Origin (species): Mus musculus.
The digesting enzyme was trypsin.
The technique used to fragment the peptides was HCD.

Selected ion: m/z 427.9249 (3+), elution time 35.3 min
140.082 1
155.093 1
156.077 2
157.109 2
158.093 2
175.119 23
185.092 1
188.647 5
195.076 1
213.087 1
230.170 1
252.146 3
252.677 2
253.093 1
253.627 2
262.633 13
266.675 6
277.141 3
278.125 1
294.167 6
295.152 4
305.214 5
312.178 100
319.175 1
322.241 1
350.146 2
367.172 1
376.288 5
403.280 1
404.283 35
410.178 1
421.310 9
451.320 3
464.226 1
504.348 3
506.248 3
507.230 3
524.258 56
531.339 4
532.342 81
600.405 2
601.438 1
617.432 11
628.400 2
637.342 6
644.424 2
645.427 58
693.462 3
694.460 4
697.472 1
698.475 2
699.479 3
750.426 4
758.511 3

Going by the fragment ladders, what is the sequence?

Charge 3+ and m/z 427.9249 put the neutral mass of the precursor at 1280.753 Da.

y ions in order from the C-terminus, measured from water plus a proton (19.018):
y1 175.119: +156.101 = R
y2 312.178: +137.059 = H
y4 524.258: +212.080 = a gap that may be D + P (this step gives no order)
y5 637.342: +113.084 = L/I
y6 750.426: +113.084 = L/I
Remainder from the last y ion to MH+: 531.33 = a gap that may be A + R, or L/I + N, or Q + V, after taking off the terminal +304.21 (this step gives no order)

The b ions, taken from the N-terminus, build up from a proton (1.007):
b1 404.283: +403.276 = V with the terminal +304.21
b2 532.342: +128.059 = Q
b3 645.427: +113.085 = L/I
b4 758.511: +113.084 = L/I

What the steps support is [TMTpro]-VQLL<gap 212.080>HR; they leave the rest open. Any L could be I.

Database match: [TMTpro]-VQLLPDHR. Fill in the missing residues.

- PD: calculated 212.080, observed 212.080
Total: 1280.753 Da calculated, 1280.753 Da from the precursor.

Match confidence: secure, 99%
Fragment annotation: y1-H2O (157.109); y1-NH3 (158.093); y1 (175.119); internal PD-CO (185.092); internal PD (213.087); internal DH (253.093); y4-H2O 2+ (253.627); y4 2+ (262.633); y2-H2O (294.167); y2-NH3 (295.152); tag ion (305.214); y2 (312.178); y5 2+ (319.175); internal PDH (350.146); a1 (376.288); b1 (404.283); y3-NH3 (410.178); a2 (504.348); y4-H2O (506.248); y4-NH3 (507.230); y4 (524.258); b2 (532.342); a3 (617.432); b3-NH3 (628.400); y5 (637.342); b3 (645.427); y6 (750.426); b4 (758.511)